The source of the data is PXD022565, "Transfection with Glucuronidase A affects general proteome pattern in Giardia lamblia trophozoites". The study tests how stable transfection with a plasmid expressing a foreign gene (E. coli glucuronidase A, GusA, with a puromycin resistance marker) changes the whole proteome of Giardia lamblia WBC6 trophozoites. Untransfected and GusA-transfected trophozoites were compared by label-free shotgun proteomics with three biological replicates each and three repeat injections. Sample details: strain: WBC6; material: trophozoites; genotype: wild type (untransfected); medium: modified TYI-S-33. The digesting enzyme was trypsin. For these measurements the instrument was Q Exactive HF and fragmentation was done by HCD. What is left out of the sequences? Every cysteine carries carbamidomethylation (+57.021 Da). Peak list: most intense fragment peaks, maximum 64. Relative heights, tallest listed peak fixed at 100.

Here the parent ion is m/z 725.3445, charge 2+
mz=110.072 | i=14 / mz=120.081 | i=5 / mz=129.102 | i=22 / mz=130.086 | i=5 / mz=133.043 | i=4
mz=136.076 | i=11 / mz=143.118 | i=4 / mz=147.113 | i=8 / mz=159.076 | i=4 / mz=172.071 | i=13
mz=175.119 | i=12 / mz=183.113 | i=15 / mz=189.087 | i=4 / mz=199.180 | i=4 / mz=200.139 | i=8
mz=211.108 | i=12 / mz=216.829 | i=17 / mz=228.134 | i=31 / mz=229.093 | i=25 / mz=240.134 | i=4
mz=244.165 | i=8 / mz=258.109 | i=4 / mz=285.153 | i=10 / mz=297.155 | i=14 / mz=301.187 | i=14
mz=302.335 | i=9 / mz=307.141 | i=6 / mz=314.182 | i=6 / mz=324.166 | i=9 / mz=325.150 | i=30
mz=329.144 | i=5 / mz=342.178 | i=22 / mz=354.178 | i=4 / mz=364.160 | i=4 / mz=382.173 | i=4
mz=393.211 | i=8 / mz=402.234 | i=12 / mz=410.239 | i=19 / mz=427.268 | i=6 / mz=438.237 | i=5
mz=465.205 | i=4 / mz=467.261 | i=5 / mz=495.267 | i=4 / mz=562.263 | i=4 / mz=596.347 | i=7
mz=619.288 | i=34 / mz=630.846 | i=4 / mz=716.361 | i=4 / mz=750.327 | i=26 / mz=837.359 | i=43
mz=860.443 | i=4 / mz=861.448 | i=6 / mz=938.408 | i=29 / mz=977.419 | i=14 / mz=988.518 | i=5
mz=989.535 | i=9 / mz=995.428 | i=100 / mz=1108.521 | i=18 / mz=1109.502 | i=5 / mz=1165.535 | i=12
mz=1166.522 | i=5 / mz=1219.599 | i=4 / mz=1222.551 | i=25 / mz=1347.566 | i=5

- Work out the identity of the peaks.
  129.102 = y1-H2O, 130.086 = y1-NH3, 133.043 = C(cam) immonium, 147.113 = y1, 159.076 = int. GT, 172.071 = int. NG, 189.087 = int. TS, 200.139 = a2, 211.108 = b2-NH3, 228.134 = b2, 229.093 = int. NGG, 244.165 = y2, 285.153 = b3, 301.187 = y3, 314.182 = a4, 324.166 = b4-H2O, 325.150 = b4-NH3, 342.178 = b4, 402.234 = y4, 438.237 = b5-NH3, 562.263 = y5, 619.288 = y6, 750.327 = y7, 837.359 = y8, 938.408 = y9, 977.419 = y10-H2O, 995.428 = y10, 1108.521 = y11, 1165.535 = y12, 1222.551 = y13

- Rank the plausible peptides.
  LNGGLGTSMGCTGPK
ID confidence: almost certain